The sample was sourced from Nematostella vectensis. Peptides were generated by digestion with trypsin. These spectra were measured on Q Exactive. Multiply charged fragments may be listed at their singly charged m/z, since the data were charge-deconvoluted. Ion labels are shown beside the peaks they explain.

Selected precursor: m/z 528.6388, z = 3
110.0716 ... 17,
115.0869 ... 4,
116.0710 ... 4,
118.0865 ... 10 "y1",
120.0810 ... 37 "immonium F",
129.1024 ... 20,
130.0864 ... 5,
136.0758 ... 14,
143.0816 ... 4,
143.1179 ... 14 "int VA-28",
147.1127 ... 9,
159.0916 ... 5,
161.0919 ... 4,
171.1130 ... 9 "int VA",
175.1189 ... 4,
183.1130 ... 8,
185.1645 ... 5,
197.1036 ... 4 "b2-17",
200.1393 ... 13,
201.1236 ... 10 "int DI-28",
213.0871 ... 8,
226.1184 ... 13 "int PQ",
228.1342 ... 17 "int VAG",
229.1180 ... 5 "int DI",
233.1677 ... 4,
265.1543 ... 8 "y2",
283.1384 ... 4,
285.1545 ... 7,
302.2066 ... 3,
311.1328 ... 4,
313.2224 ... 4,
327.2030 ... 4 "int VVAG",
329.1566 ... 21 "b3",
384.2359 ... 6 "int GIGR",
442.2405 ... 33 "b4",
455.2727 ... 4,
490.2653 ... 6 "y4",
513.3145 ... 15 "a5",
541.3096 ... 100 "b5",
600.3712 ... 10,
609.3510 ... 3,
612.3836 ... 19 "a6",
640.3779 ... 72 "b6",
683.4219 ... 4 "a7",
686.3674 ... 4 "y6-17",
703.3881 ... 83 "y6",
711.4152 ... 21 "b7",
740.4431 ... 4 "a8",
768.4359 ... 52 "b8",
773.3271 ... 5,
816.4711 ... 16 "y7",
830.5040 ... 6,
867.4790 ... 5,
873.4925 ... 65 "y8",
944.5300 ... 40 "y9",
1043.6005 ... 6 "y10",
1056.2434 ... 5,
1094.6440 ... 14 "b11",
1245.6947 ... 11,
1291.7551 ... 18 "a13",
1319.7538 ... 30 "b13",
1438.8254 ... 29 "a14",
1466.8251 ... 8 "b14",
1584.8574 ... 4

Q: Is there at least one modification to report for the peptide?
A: No reportable modification.

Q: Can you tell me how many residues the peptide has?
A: 15 residues.

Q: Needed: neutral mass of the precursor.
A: A neutral mass of 1582.895 Da follows from (m/z − 1.00728) × 3.

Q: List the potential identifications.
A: RGDIVVAGIGRPQFV
Estimated probability: 99%

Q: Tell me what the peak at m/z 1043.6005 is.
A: m/z 1043.6005 is labelled y10, which refers to the last 10 residues (VAGIGRPQFV), charge 1+.

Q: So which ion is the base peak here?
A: Peak m/z 541.3096 -> b5: the first 5 residues (RGDIV), charge 1+.

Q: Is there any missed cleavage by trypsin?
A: Missed cleavages: 1; C-terminal to R1.